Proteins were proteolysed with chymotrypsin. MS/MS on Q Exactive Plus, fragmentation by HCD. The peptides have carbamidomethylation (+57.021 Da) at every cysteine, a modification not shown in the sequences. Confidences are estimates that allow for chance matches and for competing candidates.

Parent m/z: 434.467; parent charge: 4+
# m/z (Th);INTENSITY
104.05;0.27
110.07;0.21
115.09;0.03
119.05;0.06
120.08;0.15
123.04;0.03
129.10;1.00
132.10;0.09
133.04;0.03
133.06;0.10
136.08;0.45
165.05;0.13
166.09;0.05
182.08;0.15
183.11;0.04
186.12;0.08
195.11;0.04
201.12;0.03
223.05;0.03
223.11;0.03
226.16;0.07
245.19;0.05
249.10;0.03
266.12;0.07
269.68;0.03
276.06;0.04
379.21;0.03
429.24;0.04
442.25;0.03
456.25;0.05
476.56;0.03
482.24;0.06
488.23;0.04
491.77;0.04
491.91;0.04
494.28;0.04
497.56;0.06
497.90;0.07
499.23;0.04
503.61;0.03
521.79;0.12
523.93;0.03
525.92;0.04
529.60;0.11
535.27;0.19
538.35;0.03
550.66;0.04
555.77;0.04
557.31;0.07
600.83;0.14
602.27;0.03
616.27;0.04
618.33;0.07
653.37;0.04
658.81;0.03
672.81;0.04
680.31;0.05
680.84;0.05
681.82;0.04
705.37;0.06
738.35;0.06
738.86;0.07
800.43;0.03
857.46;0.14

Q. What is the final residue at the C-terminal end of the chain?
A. The residue is leucine or isoleucine (L/I).

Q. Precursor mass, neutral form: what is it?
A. 1733.839 Da, from (m/z − 1.00728) × 4.

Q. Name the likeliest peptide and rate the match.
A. MKDCSAGKGFDRHLL
How sure: very strong, 99%

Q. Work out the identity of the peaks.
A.
  104.05 imm. M
  110.07 imm. H
  120.08 imm. F
  132.10 y1
  133.04 imm. C(cam)
  245.19 y2
  269.68 y4²⁺
  429.24 y7²⁺
  497.56 b13³⁺
  497.90 b13³⁺ 13C
  521.79 y9²⁺
  535.27 y14³⁺
  538.35 y4
  557.31 y10²⁺
  600.83 y11²⁺
  653.37 y5
  680.84 y12²⁺
  738.35 y13²⁺
  738.86 y13²⁺ 13C
  800.43 y6
  857.46 y7

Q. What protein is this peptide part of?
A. Peroxisomal carnitine O-octanoyltransferase (CROT, Q9UKG9), residues 494 to 508.

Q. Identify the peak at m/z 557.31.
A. That's y10²⁺ at m/z 557.31, in other words the last 10 residues (AGKGFDRHLL), charge 2+.